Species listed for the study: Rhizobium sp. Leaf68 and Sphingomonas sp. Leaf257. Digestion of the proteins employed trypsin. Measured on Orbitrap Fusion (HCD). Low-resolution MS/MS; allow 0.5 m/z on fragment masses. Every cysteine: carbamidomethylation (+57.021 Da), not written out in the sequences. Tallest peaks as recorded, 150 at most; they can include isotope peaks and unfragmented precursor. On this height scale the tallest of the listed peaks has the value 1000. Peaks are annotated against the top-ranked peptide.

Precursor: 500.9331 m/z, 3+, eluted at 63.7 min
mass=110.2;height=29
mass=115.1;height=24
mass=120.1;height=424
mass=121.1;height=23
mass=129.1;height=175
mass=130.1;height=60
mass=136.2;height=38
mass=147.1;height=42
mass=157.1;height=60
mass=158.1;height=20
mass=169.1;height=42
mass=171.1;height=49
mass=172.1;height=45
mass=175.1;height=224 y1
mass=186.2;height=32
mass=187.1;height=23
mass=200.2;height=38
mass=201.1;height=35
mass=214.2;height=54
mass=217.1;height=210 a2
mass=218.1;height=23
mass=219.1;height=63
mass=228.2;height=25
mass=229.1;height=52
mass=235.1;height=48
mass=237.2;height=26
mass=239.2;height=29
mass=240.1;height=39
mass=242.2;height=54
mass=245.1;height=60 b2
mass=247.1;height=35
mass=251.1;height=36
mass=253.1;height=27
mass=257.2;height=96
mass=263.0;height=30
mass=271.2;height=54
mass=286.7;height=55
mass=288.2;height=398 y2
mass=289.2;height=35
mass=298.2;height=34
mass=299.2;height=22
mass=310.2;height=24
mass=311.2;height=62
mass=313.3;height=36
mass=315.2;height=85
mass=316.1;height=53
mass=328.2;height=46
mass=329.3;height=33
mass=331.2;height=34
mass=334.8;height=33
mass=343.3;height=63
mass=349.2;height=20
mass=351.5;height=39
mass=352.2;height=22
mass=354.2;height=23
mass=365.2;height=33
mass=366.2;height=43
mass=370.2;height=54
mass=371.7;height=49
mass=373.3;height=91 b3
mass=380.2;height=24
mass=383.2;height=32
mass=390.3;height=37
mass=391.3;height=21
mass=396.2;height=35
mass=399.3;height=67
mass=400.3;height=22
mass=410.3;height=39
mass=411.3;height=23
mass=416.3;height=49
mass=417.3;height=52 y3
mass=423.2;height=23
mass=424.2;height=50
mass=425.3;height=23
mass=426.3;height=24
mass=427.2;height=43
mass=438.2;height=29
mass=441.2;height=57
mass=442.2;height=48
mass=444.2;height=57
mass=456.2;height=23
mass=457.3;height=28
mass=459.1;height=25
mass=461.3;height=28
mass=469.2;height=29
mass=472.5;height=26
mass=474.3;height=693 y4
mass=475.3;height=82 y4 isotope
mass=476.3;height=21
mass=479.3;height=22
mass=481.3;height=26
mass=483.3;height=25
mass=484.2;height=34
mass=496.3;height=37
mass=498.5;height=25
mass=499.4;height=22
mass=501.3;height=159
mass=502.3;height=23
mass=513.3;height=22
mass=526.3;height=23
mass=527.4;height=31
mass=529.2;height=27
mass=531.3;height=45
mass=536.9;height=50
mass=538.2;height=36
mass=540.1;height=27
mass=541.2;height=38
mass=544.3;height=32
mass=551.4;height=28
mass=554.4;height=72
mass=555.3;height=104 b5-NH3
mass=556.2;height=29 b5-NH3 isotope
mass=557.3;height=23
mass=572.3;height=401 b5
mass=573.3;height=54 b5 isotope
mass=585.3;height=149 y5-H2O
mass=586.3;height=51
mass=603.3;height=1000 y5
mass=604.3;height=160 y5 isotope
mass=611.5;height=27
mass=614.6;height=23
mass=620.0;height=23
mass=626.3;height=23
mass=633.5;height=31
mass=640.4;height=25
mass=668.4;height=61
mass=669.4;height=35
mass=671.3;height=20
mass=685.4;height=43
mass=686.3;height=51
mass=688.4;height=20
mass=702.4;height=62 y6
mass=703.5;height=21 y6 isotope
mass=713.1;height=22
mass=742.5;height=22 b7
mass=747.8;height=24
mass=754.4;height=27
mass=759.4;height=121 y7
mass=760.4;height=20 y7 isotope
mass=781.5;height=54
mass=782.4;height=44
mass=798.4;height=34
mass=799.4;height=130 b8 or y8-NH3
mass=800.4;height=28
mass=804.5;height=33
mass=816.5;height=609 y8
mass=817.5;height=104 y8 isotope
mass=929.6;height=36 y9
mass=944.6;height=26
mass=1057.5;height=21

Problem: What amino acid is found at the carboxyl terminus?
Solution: R = arginine.

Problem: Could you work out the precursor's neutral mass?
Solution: Take the m/z, subtract 1.00728, multiply what remains by 3, and you get 1499.777 Da.

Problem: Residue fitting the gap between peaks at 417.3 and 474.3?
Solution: The residue matching the gap of 57.0 is glycine (G), residue mass 57.0.

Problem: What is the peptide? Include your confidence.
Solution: MLQQAIGGVEGEIR
Estimated probability: 99%

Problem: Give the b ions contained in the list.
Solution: b2, b3, b5 and b7.

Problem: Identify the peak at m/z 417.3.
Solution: At m/z 417.3: y3, corresponding to the last 3 residues (EIR), charge 1+.

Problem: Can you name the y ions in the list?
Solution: y1, y2, y3, y4, y5, y6, y7, y8 and y9.